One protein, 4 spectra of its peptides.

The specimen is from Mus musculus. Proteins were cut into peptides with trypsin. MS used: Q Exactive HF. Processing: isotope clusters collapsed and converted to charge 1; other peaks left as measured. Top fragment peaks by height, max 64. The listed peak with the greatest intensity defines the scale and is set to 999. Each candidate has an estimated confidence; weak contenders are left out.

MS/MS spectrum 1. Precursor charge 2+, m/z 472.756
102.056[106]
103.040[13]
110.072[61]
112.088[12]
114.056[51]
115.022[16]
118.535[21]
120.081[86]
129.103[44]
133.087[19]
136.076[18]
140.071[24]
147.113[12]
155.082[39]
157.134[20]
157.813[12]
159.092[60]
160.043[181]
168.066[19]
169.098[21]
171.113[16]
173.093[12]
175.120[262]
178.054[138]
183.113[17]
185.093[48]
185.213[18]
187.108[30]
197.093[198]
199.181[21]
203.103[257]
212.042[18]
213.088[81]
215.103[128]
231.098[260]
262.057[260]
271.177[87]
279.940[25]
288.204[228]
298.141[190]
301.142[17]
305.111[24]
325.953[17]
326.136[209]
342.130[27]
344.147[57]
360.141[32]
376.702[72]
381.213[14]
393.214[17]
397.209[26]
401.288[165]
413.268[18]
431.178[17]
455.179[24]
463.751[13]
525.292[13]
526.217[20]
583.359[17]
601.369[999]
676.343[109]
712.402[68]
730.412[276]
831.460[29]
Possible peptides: {"[Acetyl]-ATEEAIIR": "99%"}
Assignments: {"102.056": "immonium E", "112.088": "immonium R-17", "114.056": "b1", "175.120": "y1", "187.108": "a2", "197.093": "b2-18", "203.103": "internal TE-28", "213.088": "internal TE-18", "215.103": "b2", "231.098": "internal TE", "271.177": "y2-17", "288.204": "y2", "326.136": "b3-18", "342.130": "internal TEE-18", "344.147": "b3", "360.141": "internal TEE", "401.288": "y3", "431.178": "internal TEEA", "455.179": "b4-18", "463.751": "parent-18^2", "526.217": "b5-18", "583.359": "y5-18", "601.369": "y5", "712.402": "y6-18", "730.412": "y6", "831.460": "y7"}

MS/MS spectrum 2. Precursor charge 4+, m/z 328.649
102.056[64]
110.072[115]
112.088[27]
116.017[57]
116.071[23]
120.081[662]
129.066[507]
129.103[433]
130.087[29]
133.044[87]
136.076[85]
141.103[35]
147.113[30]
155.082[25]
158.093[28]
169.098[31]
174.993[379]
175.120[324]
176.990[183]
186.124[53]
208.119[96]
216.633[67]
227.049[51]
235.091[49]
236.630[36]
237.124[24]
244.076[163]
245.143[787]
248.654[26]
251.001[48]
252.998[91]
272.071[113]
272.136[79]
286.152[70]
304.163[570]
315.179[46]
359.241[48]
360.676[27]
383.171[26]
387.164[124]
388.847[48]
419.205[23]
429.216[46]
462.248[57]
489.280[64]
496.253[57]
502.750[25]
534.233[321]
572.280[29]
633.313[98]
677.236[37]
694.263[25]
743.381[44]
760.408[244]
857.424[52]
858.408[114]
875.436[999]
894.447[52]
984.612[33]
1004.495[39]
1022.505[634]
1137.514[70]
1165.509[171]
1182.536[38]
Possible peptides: {"EC[Carbamidomethyl]FDRDGKER": "99%"}
Assignments: {"102.056": "a1", "112.088": "immonium R-17", "120.081": "immonium F", "133.044": "immonium C(cam)", "158.093": "y1-17", "175.120": "y1", "186.124": "internal GK", "208.119": "y3-17^2", "216.633": "y3^2", "236.630": "y4-17^2", "245.143": "y4^2", "272.071": "b2-18", "272.136": "internal DR", "286.152": "y2-18", "304.163": "y2", "387.164": "internal DRD", "419.205": "internal FDR", "429.216": "y7-18^2", "489.280": "y4", "502.750": "y8-18^2", "534.233": "internal FDRD", "743.381": "y6-17", "760.408": "y6", "857.424": "y7-18", "858.408": "y7-17", "875.436": "y7", "1004.495": "y8-18", "1022.505": "y8", "1165.509": "y9-17", "1182.536": "y9"}

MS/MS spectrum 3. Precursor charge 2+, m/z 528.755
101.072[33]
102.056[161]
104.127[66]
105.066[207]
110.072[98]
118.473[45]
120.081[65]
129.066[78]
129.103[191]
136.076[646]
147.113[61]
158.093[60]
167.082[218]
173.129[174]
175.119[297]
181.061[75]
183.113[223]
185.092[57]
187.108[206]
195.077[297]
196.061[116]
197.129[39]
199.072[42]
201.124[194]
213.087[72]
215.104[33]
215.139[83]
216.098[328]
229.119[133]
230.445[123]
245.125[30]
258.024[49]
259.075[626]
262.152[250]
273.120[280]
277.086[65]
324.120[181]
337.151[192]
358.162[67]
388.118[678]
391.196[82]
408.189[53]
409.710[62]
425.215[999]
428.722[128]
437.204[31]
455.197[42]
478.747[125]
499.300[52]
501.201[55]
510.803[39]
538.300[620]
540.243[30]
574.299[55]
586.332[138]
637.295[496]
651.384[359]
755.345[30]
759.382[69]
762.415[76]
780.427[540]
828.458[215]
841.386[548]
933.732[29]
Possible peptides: {"EM[Oxidation]ELIYSR": "99%"}
Assignments: {"102.056": "a1", "136.076": "immonium Y", "158.093": "y1-17", "175.119": "y1", "213.087": "b2-64", "245.125": "y2-17", "259.075": "b2-18", "262.152": "y2", "277.086": "b2", "388.118": "b3-18", "408.189": "y3-17", "425.215": "y3", "501.201": "b4-18", "538.300": "y4", "651.384": "y5", "762.415": "y6-18", "780.427": "y6"}

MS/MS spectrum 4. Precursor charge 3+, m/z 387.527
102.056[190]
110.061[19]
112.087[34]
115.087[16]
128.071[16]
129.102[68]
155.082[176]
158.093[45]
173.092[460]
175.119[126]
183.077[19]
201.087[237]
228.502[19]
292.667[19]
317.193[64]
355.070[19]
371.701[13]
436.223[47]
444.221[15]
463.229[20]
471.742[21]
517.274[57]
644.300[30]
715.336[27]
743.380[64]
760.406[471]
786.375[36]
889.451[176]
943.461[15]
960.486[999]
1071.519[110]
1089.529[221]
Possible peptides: {"AEAESRAEAAR": "99%"}
Assignments: {"102.056": "immonium E", "112.087": "immonium R-17", "158.093": "y1-17", "173.092": "a2", "175.119": "y1", "183.077": "b2-18", "201.087": "b2", "317.193": "y3", "371.701": "y7-18^2", "436.223": "y8-18^2", "444.221": "internal AESR", "471.742": "y9-18^2", "517.274": "y5", "644.300": "b6", "715.336": "b7", "743.380": "y7-17", "760.406": "y7", "889.451": "y8", "943.461": "y9-17", "960.486": "y9", "1071.519": "y10-18", "1089.529": "y10"}

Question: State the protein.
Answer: Major vault protein (Mvp, Q9EQK5).

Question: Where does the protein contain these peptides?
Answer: ATEEAIIR (2-9), ECFDRDGKER (181-190), AEAESRAEAAR (724-734), EMELIYSR (767-774).

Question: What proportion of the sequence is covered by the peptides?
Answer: That is 37 of 861 residues, so 4%.